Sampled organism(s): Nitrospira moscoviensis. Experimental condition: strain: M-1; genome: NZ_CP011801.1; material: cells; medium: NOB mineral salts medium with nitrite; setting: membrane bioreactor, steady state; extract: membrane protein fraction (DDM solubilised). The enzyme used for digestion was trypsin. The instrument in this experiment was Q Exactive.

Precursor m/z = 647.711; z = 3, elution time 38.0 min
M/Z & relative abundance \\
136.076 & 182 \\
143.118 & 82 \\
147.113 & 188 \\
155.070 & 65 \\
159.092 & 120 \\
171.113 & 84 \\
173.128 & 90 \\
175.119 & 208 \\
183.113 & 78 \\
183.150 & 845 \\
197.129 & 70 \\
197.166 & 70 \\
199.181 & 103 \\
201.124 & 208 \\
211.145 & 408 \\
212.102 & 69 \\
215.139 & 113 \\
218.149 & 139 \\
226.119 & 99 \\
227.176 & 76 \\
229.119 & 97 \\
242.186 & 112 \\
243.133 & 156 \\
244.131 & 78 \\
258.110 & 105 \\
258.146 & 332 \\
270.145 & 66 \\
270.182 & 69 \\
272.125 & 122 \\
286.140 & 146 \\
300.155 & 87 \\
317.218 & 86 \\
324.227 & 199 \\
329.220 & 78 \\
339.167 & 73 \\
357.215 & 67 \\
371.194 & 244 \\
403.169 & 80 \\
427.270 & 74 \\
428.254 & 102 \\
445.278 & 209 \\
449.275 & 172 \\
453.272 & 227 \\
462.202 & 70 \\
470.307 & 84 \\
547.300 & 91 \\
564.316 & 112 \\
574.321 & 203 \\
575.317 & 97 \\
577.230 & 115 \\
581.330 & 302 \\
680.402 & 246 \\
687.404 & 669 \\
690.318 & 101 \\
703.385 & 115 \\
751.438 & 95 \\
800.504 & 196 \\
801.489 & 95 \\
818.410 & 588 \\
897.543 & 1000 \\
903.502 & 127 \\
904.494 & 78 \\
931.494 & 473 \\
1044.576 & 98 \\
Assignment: KISSMK[+27.9949]DLLPILEQVAK
Confidence in the match: 85%
Mods: formylation on K6; Theoretical neutral mass: 1940.1016 Da; Explained intensity: 74%; Cleavages seen: 12 of 16; Neutral mass: 1940.111 Da; Order not fixed by the main ion series: K1-I2, S4-K6, P10-I11
Labelled peaks: 897.543 is y8, 183.150 is int LP-CO, 687.404 is y6, 818.410 is b7, 931.494 is b8, 211.145 is int LP, 581.330 is int PILEQ, 680.402 is int PILEQV, 371.194 is int LEQ, 453.272 is int PILE, 445.278 is y4, 201.124 is y2-NH3, 574.321 is y5, 324.227 is int LLP, 147.113 is y1, 449.275 is y8(2+), 243.133 is int LE, 218.149 is y2, 903.502 is a8, 272.125 is int K[+27.9949]D, 703.385 is b6, 215.139 is int LE-CO, 242.186 is b2, 258.110 is int EQ, 199.181 is int LL-CO, 428.254 is y4-NH3, 1044.576 is b9, 229.119 is int DL, 317.218 is y3, 171.113 is int VA, 143.118 is int VA-CO, 403.169 is int MK[+27.9949]D, 244.131 is int K[+27.9949]D-CO, 329.220 is b3, 227.176 is int LL, 427.270 is y4-H2O, 462.202 is int SSMK[+27.9949]